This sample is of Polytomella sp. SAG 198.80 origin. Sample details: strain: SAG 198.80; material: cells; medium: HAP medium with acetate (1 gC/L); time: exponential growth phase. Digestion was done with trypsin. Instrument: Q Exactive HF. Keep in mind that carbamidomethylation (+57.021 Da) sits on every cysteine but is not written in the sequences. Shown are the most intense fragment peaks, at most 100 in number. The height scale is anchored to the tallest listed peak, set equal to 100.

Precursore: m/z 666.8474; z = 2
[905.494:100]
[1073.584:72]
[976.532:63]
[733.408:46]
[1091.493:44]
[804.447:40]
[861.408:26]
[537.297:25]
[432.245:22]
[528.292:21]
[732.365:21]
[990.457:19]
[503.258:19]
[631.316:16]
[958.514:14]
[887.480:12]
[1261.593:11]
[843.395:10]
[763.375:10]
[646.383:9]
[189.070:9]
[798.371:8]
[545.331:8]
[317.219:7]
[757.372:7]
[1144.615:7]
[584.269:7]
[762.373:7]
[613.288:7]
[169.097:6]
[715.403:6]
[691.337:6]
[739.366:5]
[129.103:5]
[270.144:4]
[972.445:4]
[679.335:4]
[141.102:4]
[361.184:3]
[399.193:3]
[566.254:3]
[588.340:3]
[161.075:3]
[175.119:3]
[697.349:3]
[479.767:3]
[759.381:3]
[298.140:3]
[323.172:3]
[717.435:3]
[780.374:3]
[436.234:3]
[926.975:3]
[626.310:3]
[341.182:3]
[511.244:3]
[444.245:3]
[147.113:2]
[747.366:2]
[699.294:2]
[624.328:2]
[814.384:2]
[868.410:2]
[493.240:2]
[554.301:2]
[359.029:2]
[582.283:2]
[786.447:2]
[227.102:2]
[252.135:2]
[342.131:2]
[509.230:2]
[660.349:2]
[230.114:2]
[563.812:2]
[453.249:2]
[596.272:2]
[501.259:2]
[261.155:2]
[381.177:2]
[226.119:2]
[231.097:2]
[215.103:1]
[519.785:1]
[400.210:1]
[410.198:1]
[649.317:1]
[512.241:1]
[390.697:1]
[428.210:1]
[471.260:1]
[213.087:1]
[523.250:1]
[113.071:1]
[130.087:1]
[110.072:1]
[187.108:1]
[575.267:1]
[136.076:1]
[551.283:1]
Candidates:
1. GMAPATASTLN(+0.98)GLK | high, 99%
Modifications: deamidation on N11; Elemental formula: C56H97N15O20S; Calculated mass: 1331.6755 Da; Mass error: +3.6 ppm; Matched intensity: 60%; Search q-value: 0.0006; Protein match: Mitochondrial ATP synthase subunit ASA6 (PPAR00522_LOCUS7081, E6PBK8); Observed mass: 1331.680 Da
Assigned peaks:
- y1-H2O+, 129.103
- y1-NH3+, 130.087
- int AP-CO, 141.102
- y1+, 147.113
- a2+, 161.075
- int AP, 169.097
- b2+, 189.070
- int PAT-H2O, 252.135
- int PAT, 270.144
- y3+, 317.219
- int APAT, 341.182
- y4+, 432.245
- y9-H2O++, 444.245
- y9++, 453.249
- y10-H2O++, 479.767
- y11-H2O++, 528.292
- y11++, 537.297
- y5+, 545.331
- y12-H2O++, 563.812
- y6+, 646.383
- y7-H2O+, 715.403
- y7+, 733.408
- y8+, 804.447
- y9-H2O+, 887.480
- y9+, 905.494
- y10-H2O+, 958.514
- y10+, 976.532
- y11+, 1073.584
- y12+, 1144.615